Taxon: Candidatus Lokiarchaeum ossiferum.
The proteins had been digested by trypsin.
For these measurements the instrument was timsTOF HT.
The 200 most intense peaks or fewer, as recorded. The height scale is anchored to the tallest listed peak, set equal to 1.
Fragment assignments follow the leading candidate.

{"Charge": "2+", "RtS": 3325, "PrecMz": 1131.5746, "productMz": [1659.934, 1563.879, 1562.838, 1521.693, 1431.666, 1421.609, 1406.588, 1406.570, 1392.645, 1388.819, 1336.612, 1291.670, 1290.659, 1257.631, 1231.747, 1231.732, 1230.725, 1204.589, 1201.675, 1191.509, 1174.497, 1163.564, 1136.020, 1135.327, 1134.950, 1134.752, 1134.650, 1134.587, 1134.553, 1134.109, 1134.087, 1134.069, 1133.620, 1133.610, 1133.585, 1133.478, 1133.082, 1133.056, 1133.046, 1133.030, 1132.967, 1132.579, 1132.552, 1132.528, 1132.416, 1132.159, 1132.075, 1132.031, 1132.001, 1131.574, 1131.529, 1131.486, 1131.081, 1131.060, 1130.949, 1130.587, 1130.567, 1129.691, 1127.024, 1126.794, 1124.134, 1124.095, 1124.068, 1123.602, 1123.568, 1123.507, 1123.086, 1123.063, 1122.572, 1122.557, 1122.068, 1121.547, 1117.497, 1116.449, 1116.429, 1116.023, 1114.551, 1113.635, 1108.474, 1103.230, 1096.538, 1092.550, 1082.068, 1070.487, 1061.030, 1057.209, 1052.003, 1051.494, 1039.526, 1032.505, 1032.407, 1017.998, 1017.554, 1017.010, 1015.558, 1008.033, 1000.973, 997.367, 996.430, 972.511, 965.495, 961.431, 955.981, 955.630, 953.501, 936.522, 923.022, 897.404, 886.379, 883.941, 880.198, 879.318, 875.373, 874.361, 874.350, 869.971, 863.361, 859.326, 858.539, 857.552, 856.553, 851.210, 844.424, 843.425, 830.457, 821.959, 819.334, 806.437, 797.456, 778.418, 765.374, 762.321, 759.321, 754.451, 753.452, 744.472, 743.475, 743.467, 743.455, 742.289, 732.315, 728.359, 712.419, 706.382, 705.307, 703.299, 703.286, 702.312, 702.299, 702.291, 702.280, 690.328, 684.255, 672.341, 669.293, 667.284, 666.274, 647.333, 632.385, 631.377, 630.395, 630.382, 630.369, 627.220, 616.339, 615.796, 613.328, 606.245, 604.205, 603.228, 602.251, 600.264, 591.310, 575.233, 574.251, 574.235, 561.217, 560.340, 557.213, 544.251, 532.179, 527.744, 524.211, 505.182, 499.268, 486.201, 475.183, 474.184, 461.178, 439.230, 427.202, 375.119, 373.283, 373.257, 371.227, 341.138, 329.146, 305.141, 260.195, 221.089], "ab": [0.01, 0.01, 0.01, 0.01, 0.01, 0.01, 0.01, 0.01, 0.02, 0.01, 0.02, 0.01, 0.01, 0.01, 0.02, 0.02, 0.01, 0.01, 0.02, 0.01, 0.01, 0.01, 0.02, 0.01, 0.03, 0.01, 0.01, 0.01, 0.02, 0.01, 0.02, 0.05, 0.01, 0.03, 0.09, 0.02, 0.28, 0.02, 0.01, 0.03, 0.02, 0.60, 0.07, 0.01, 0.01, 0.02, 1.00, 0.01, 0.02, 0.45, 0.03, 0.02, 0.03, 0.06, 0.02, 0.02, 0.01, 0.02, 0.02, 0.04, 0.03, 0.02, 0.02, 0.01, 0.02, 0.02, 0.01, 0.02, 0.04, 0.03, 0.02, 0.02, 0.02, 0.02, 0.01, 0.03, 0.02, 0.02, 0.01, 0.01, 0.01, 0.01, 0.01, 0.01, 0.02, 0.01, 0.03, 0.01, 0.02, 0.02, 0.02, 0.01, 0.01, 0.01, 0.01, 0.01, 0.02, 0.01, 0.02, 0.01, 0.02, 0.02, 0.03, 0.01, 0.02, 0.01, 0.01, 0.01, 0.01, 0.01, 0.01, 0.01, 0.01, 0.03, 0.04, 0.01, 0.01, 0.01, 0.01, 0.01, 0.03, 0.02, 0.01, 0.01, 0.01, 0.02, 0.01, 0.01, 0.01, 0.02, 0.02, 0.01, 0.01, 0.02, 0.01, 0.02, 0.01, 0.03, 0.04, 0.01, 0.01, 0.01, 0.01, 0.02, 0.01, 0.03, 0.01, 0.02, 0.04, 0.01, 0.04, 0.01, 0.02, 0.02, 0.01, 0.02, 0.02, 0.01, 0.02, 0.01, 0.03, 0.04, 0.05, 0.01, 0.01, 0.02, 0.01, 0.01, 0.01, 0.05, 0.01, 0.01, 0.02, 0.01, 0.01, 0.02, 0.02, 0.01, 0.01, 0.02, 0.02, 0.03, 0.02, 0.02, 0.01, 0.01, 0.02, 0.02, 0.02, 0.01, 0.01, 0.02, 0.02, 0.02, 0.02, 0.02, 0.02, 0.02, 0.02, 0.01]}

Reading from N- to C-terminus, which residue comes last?
The residue is lysine (K).

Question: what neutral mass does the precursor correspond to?
Taking the proton mass 1.00728 off the m/z and then multiplying by 2 gives 2261.135 Da.

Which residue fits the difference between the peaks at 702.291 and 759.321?
Gap of 57.030 observed, consistent with residue mass 57.021 for glycine (G).

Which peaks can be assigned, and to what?
ion	m/z
precursor++ M+1	1132.075
precursor++	1131.574
b5	603.228
y6	630.382
precursor-H2O++	1122.572
b8	874.350
y8	856.553
y7	743.467
y3	373.283
b10	1032.407
int(VGDG)	329.146
b4	474.184
y11	1129.691
y2	260.195
y17-NH3++	821.959
b11-NH3	1116.449
y7 M+1	744.472
y17	1659.934
b14	1406.588
b6	702.291
y20++	1017.010
y17++	830.457
b7-NH3	742.289
y20-H2O++	1008.033
y12	1230.725
y9	955.630
a5	575.233
y14	1388.819
y8 M+1	857.552
b7	759.321

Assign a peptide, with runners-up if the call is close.
TQDEEVGDGTTSSVILAGELLK, probability 99%